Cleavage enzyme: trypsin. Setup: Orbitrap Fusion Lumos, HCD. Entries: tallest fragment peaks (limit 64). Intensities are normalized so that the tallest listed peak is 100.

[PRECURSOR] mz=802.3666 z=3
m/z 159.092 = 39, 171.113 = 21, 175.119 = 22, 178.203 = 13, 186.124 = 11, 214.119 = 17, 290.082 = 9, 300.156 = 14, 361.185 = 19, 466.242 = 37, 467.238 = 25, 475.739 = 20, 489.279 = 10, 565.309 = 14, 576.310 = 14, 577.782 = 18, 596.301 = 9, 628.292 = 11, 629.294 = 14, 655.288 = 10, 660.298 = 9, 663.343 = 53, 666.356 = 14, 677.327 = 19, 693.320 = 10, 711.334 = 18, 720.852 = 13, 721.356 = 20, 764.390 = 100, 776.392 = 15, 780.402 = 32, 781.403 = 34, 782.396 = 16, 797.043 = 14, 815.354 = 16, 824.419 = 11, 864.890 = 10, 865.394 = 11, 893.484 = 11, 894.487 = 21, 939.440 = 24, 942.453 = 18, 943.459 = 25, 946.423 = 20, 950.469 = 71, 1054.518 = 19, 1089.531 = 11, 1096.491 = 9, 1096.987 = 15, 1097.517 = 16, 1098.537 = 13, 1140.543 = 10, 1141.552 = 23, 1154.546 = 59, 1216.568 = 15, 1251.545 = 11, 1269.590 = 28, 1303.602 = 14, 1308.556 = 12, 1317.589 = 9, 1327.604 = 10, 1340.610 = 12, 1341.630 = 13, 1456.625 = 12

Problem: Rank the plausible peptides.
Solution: VNDGKYVC(cam)EADGFWTSSKGER (99%)

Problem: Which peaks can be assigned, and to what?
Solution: 175.119 (y1); 361.185 (y3); 489.279 (y4); 576.310 (y5); 663.343 (y6); 764.390 (y7); 950.469 (y8); 475.739 (y8^2); 577.782 (y10^2); 1269.590 (y11); 1340.610 (y12); 815.354 (y14^2); 864.890 (y15^2); 946.423 (y16^2); 1096.491 (y19^2); 214.119 (b2); 677.327 (b6); 776.392 (b7); 1251.545 (b11); 1308.556 (b12); 660.298 (b6-NH3); 186.124 (a2); 290.082 (internal C(cam)E); 159.092 (imm W); 865.394 (y15^2+i); 1096.987 (y19^2+i)
Probable co-eluting peptide: LKTQFNNNEYSQDLDAYNTK [z=3] - 596.301 (y5); 711.334 (y6); 824.419 (y7); 939.440 (y8); 1089.531 (b9); 1317.589 (y11)